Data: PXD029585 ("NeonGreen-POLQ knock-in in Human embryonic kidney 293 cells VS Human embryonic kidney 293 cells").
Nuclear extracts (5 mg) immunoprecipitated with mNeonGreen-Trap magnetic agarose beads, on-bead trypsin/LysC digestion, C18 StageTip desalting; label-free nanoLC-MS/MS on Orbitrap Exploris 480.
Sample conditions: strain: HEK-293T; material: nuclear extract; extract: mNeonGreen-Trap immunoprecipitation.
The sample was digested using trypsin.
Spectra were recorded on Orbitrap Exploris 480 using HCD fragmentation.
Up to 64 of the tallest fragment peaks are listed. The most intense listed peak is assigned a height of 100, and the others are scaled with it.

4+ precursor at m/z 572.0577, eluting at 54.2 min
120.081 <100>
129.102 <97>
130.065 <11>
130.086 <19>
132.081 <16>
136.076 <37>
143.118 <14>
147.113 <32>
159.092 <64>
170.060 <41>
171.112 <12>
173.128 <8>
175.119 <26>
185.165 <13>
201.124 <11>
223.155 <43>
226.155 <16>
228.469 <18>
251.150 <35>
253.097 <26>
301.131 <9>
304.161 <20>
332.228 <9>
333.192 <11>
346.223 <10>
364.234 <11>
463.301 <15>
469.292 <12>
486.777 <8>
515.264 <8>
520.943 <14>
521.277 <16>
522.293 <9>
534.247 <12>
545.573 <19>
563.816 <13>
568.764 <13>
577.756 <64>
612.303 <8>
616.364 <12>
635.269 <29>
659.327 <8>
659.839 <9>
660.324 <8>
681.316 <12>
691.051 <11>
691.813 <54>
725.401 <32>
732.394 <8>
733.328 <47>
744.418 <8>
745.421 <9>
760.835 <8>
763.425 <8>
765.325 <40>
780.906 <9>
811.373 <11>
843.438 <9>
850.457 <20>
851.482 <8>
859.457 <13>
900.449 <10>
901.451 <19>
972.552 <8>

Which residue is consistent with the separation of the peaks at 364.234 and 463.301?
Delta = 99.067; match: valine (V) (residue mass 99.068).

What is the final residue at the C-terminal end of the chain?
Lysine, written K.

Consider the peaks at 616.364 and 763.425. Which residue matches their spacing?
The spacing comes out at 147.061. That corresponds to phenylalanine (F), residue mass 147.068.

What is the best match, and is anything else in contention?
HILVFDPKQEEVSFFHGKK
Posterior probability: 99%

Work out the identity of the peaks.
120.08 is Imm-F; 129.10 is y1-H2O; 130.09 is y1-NH3; 147.11 is y1; 223.16 is a2; 251.15 is b2; 332.23 is y3; 346.22 is b3-H2O; 364.23 is b3; 463.30 is b4; 469.29 is y4; 520.94 is y13^3; 521.28 is y13^3 isotope; 612.30 is internal PKQEE; 616.36 is y5; 659.33 is y11-H2O^2; 659.84 is b11-H2O^2; 725.40 is b6; 732.39 is y12^2; 763.43 is y6; 780.91 is y13^2; 850.46 is y7; 900.45 is b15-NH3^2

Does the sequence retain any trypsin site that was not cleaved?
Yes: after K8 and K18 (2 in all).

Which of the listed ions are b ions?
b2, b3, b4 and b6.

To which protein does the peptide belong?
Kinesin-like protein KIF18A (KIF18A, Q8NI77), residues 40 to 58.

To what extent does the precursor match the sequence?
Since the calculated m/z is 572.0574, the error works out to +0.5 ppm.